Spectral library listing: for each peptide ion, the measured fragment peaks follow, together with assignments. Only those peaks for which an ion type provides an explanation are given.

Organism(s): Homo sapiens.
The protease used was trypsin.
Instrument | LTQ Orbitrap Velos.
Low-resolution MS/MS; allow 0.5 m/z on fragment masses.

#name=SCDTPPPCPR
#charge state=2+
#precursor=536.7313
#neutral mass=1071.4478
mass/charge | relative abundance | assignment
----- | ----- | -----
527.54 | 100 | prec-H2O^2
666.21 | 93 | y6
407.02 | 65 | b4
333.59 | 43 | y6^2
569.17 | 13 | y5
441.62 | 8 | y8^2
504.14 | 7 | b5
389.08 | 6 | b4-H2O
272.08 | 5 | y2
801.12 | 5 | b8
384.10 | 5 | y7^2
882.25 | 4 | y8
486.10 | 4 | b5-H2O
767.21 | 4 | y7
306.01 | 3 | b3
601.18 | 2 | b6
505.07 | 1 | b5 isotope
Confidence: 99%